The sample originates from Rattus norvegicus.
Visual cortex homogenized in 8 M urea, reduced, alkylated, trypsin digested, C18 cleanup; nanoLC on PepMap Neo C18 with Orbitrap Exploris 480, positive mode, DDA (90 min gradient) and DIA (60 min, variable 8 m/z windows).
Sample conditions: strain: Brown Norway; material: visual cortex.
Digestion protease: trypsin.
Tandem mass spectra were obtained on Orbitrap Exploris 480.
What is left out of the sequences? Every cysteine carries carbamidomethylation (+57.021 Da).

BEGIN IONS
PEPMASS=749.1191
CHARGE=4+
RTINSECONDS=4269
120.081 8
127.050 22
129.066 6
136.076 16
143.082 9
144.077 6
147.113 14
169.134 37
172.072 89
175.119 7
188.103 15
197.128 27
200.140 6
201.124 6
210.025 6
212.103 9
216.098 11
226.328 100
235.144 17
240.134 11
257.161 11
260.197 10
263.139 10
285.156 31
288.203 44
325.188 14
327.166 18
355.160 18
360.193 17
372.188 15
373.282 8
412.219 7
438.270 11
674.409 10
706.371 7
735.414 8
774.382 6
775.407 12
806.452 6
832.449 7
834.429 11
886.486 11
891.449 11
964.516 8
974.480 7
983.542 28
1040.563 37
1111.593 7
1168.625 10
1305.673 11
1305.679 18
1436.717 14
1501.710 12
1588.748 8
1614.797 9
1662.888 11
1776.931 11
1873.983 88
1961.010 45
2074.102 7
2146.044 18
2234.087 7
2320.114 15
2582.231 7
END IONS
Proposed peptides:
  NTPVYVSSPTWENHNGVFSAAGFKDIR (0.90)
Mods: none
Monoisotopic mass: 2992.4468 Da
Mass error: +0.2 ppm
Matched intensity: 23%
Source protein: Aspartate aminotransferase, cytoplasmic (Got1, P13221)
Position in protein: 131-157
Measured neutral mass: 2992.447 Da
What each peak is:
120.08: F immonium
136.08: Y immonium
175.12: y1
188.10: a2
216.10: b2
257.16: y4-18^2
285.16: a3
288.20: y2
360.19: internal PVY
412.22: b4
735.41: y6
806.45: y7
964.52: y9
974.48: y17^2
1111.59: y10
1614.80: y15-18
2146.04: y19
2320.11: y21
2582.23: y23
Probable co-eluting peptide: GNLSPNLLMHQGPPDTAELIK, charge 3, m/z 749.06; its peaks: y1 147.11, b2 172.07, y2 260.20, b4 372.19, y3 373.28, y6 674.41, y8 886.49, y9 983.54, y10 1040.56, y11 1168.63, y12 1305.68, y13 1436.72, y15 1662.89, y16 1776.93, y17 1873.98, y18 1961.01, y19 2074.10